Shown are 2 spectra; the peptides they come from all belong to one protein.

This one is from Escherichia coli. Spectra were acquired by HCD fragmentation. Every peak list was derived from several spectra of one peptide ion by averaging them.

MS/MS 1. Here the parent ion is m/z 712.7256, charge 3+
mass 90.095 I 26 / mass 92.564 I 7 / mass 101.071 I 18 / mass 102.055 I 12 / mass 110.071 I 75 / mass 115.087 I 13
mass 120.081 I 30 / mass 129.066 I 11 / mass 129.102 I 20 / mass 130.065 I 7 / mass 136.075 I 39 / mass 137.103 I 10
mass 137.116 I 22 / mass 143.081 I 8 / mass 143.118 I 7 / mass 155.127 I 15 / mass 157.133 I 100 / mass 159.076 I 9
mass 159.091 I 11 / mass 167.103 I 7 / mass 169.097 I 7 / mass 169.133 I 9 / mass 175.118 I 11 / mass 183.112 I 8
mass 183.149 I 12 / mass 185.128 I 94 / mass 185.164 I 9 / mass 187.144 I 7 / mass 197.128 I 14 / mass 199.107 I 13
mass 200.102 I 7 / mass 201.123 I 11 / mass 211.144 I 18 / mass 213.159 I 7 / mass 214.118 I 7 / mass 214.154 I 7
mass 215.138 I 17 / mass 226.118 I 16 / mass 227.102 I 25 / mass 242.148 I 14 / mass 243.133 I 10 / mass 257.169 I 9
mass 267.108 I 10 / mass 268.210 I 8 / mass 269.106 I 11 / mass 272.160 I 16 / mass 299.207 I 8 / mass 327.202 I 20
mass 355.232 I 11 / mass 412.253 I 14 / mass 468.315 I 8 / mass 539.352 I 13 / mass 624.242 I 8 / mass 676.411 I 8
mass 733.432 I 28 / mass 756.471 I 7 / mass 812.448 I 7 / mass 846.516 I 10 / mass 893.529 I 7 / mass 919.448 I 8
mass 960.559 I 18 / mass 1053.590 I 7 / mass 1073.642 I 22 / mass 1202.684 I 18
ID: AIAAIPEMHELNIGHAIIGR(+10.01)
Match confidence: 0.99
Assignments:
mass 90.095 I 26 label unknown / mass 92.564 I 7 label unknown / mass 101.071 I 18 label unknown / mass 102.055 I 12 label immonium E / mass 110.071 I 75 label immonium H / mass 115.087 I 13 label int(AA-CO)
mass 120.081 I 30 label unknown / mass 129.066 I 11 label unknown / mass 129.102 I 20 label unknown / mass 130.065 I 7 label unknown / mass 136.075 I 39 label unknown / mass 137.103 I 10 label unknown
mass 137.116 I 22 label unknown / mass 143.081 I 8 label int(AA) / mass 143.118 I 7 label unknown / mass 155.127 I 15 label unknown / mass 157.133 I 100 label a2 / mass 159.076 I 9 label unknown
mass 159.091 I 11 label unknown / mass 167.103 I 7 label unknown / mass 169.097 I 7 label unknown / mass 169.133 I 9 label unknown / mass 175.118 I 11 label unknown / mass 183.112 I 8 label unknown
mass 183.149 I 12 label int(IP-CO) / mass 185.128 I 94 label b2 / mass 185.164 I 9 label unknown / mass 187.144 I 7 label unknown / mass 197.128 I 14 label unknown / mass 199.107 I 13 label int(PE-CO)
mass 200.102 I 7 label unknown / mass 201.123 I 11 label unknown / mass 211.144 I 18 label int(IP) / mass 213.159 I 7 label unknown / mass 214.118 I 7 label unknown / mass 214.154 I 7 label unknown
mass 215.138 I 17 label int(EL-CO) / mass 226.118 I 16 label unknown / mass 227.102 I 25 label int(PE) / mass 242.148 I 14 label y2 / mass 243.133 I 10 label int(EL) / mass 257.169 I 9 label unknown
mass 267.108 I 10 label int(HE) / mass 268.210 I 8 label unknown / mass 269.106 I 11 label int(MH) / mass 272.160 I 16 label unknown / mass 299.207 I 8 label a4 / mass 327.202 I 20 label b4
mass 355.232 I 11 label y3 / mass 412.253 I 14 label unknown / mass 468.315 I 8 label y4 / mass 539.352 I 13 label y5 / mass 624.242 I 8 label int(PEMHE) / mass 676.411 I 8 label y6
mass 733.432 I 28 label y7 / mass 756.471 I 7 label unknown / mass 812.448 I 7 label unknown / mass 846.516 I 10 label y8 / mass 893.529 I 7 label unknown / mass 919.448 I 8 label unknown
mass 960.559 I 18 label y9 / mass 1053.590 I 7 label unknown / mass 1073.642 I 22 label y10 / mass 1202.684 I 18 label y11

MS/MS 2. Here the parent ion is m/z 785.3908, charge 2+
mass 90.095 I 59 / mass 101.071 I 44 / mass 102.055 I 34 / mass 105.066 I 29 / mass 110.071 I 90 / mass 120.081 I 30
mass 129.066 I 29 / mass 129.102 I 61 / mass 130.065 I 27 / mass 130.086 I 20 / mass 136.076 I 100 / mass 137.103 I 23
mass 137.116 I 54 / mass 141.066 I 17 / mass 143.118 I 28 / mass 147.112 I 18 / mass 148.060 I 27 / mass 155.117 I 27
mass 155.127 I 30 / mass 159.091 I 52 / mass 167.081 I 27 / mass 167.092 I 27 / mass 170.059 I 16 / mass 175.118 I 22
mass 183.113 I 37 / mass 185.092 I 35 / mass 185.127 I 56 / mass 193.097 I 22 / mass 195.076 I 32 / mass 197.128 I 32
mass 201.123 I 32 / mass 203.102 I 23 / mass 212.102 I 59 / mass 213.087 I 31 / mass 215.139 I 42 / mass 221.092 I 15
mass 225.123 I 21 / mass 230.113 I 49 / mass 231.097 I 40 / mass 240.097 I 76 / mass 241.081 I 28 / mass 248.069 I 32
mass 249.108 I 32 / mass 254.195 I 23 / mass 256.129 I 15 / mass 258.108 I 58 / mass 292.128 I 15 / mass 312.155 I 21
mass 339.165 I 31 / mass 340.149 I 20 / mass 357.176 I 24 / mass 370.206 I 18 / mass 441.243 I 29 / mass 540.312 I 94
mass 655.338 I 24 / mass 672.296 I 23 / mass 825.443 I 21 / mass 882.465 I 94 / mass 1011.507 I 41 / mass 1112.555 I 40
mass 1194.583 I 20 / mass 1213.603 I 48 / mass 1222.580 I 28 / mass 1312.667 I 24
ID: QEVTTEGGLDVAGQR(+10.01)
Match confidence: 0.99
Assignments:
mass 90.095 I 59 label unknown / mass 101.071 I 44 label a1 / mass 102.055 I 34 label immonium E / mass 105.066 I 29 label unknown / mass 110.071 I 90 label unknown / mass 120.081 I 30 label unknown
mass 129.066 I 29 label unknown / mass 129.102 I 61 label unknown / mass 130.065 I 27 label unknown / mass 130.086 I 20 label unknown / mass 136.076 I 100 label unknown / mass 137.103 I 23 label unknown
mass 137.116 I 54 label unknown / mass 141.066 I 17 label unknown / mass 143.118 I 28 label unknown / mass 147.112 I 18 label unknown / mass 148.060 I 27 label unknown / mass 155.117 I 27 label unknown
mass 155.127 I 30 label unknown / mass 159.091 I 52 label unknown / mass 167.081 I 27 label unknown / mass 167.092 I 27 label unknown / mass 170.059 I 16 label unknown / mass 175.118 I 22 label unknown
mass 183.113 I 37 label unknown / mass 185.092 I 35 label unknown / mass 185.127 I 56 label y1 / mass 193.097 I 22 label unknown / mass 195.076 I 32 label unknown / mass 197.128 I 32 label unknown
mass 201.123 I 32 label unknown / mass 203.102 I 23 label unknown / mass 212.102 I 59 label unknown / mass 213.087 I 31 label unknown / mass 215.139 I 42 label unknown / mass 221.092 I 15 label unknown
mass 225.123 I 21 label unknown / mass 230.113 I 49 label a2 / mass 231.097 I 40 label unknown / mass 240.097 I 76 label b2-H2O / mass 241.081 I 28 label b2-NH3 / mass 248.069 I 32 label unknown
mass 249.108 I 32 label unknown / mass 254.195 I 23 label unknown / mass 256.129 I 15 label unknown / mass 258.108 I 58 label b2 / mass 292.128 I 15 label unknown / mass 312.155 I 21 label unknown
mass 339.165 I 31 label b3-H2O / mass 340.149 I 20 label b3-NH3 / mass 357.176 I 24 label b3 / mass 370.206 I 18 label y3 / mass 441.243 I 29 label y4 / mass 540.312 I 94 label y5
mass 655.338 I 24 label y6 / mass 672.296 I 23 label unknown / mass 825.443 I 21 label y8 / mass 882.465 I 94 label y9 / mass 1011.507 I 41 label y10 / mass 1112.555 I 40 label y11
mass 1194.583 I 20 label unknown / mass 1213.603 I 48 label y12 / mass 1222.580 I 28 label unknown / mass 1312.667 I 24 label y13

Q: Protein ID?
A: Pyridoxine 5'-phosphate synthase (pdxJ, P0A794).

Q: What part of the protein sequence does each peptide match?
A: QEVTTEGGLDVAGQR (99-113), AIAAIPEMHELNIGHAIIGR (202-221).

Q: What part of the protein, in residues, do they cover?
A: Residues covered: 35; residues in the protein: 243; coverage: 14%.